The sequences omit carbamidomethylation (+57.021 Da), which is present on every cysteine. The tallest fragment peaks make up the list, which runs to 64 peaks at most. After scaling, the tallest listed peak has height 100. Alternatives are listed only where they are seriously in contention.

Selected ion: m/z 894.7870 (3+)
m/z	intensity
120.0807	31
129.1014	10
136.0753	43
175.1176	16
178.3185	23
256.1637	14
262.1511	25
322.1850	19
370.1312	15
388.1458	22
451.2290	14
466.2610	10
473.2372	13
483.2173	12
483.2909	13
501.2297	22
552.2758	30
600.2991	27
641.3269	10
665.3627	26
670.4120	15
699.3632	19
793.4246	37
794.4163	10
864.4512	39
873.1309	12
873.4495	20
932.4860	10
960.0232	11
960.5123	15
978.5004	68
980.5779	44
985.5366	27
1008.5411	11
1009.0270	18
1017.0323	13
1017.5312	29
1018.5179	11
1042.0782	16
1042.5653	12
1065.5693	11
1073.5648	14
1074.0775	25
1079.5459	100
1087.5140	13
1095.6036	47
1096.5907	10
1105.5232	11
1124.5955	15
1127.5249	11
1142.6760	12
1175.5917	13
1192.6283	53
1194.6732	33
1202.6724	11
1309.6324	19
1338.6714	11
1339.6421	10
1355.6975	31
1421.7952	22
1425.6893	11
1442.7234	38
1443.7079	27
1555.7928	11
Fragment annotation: y1 +R = 175.1176; y2 +F = 322.1850; y3 +E = 451.2290; y4 +T = 552.2758; y5 +L = 665.3627; y6 +Q = 793.4246; y7 +A = 864.4512; y8 +N = 978.5004; y9 +T = 1079.5459; y10 +L = 1192.6283; y11 +Y = 1355.6975; y12 +S = 1442.7234; y13 +L = 1555.7928; b5 = 388.1458; b6 +I = 501.2297; b7 +V = 600.2991; b8 +V = 699.3632; b12 = 1127.5249; y10-17 = 1175.5917; y11-17 = 1338.6714; y12-17 = 1425.6893; b5-18 = 370.1312; b6-18 = 483.2173; b14-18 = 1309.6324; a6 = 473.2372; F immonium = 120.0807; Y immonium = 136.0753
Proposed peptides:
  ASGGDIVVANENLSYLTNAQLTEFR, probable, 90%
Modifications: none
Monoisotopic mass: 2681.3297 Da
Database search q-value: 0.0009
Order not fixed by the main ion series: A1-D5, A9-N12

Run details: Protease: trypsin. Spectra were recorded on LTQ Orbitrap Elite using HCD fragmentation.